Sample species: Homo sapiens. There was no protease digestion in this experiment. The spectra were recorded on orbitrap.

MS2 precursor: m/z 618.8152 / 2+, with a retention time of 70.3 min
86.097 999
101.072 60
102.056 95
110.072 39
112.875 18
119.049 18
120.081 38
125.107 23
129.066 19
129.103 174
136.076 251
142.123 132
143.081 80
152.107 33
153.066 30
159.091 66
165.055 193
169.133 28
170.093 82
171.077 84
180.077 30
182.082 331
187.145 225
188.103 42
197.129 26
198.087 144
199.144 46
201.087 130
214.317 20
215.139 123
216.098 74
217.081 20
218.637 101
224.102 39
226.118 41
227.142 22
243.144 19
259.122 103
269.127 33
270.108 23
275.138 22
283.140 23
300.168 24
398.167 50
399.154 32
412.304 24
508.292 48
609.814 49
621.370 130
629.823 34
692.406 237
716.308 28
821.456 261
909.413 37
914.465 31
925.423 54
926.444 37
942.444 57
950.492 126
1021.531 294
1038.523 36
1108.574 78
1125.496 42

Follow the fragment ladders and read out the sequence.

At charge 2+, a precursor m/z of 618.8152 gives a neutral mass of 1235.616 Da.

y ions read from the C-terminal end; the starting point is water plus a proton (19.018):
y1 182.082: +163.064 = Y
y? 508.292: +326.210 = a gap that this step does not resolve
y? 621.370: +113.078 = L/I
y? 692.406: +71.036 = A
y? 821.456: +129.050 = E
y? 950.492: +129.036 = E
y? 1021.531: +71.039 = A
y? 1108.574: +87.043 = S
Last y ion to whole peptide (MH+): 128.05 = Q

So far the sequence reads QSAEEAL<326.210>Y, with masses in place of the unread parts. Mass does not tell L from I, so L stands for either.

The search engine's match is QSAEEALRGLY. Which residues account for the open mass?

326.210 Da is RGL, whose residues add up to 326.207.
Peptide mass: 1235.615 Da (calculated).

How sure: 99%
What each peak is: 86.10 imm L/I; 182.08 y1; 1021.53 y9; 821.46 y7; 136.08 imm Y; 692.41 y6; 198.09 b2-H2O; 201.09 internal-AE; 621.37 y5; 950.49 y8; 102.06 imm E; 1108.57 y10; 216.10 b2; 101.07 a1; 925.42 b9-NH3; 398.17 b4-H2O; 609.81 precursor-H2O++; 508.29 y4; 188.10 a2; 1038.52 b10-NH3; 269.13 b3-H2O; 399.15 b4-NH3; 270.11 b3-NH3